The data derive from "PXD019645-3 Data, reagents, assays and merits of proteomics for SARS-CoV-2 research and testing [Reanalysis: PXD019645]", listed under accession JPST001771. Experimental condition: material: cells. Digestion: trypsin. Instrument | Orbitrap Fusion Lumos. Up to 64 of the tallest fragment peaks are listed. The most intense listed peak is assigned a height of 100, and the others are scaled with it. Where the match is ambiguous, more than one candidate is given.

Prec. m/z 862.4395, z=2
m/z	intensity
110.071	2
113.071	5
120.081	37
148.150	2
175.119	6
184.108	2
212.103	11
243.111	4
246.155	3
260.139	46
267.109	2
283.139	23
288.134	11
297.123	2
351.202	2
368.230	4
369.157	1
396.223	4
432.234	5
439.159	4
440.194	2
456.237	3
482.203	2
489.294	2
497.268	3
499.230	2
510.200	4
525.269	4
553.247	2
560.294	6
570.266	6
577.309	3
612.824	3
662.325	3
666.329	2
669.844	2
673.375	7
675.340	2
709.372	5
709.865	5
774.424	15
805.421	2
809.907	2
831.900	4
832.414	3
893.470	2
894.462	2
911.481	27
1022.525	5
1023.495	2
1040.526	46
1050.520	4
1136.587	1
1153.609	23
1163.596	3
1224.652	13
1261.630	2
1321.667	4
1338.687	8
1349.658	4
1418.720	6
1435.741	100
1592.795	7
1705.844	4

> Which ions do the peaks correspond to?
175.119 = y1+ +R, 246.155 = y2+ +A, 432.234 = y3+ +W, 560.294 = y4+ +Q, 673.375 = y5+ +L, 774.424 = y6+ +T, 911.481 = y7+ +H, 1040.526 = y8+ +E, 1153.609 = y9+ +I, 577.309 = y9++, 1224.652 = y10+ +A, 612.824 = y10++, 1338.687 = y11+ +N, 669.844 = y11++, 893.470 = y7-H2O+, 894.462 = y7-NH3+, 1023.495 = y8-NH3+, 1136.587 = y9-NH3+, 1321.667 = y11-NH3+, 110.071 = imm. H

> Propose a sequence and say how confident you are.
(+42.01)-ELTNAIEHTLQWAR
Confidence in the match: 99%
Not ruled out: none in contention

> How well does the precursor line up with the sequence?
Expected m/z 862.4417; deviation -2.6 ppm.

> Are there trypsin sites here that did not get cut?
No missed sites.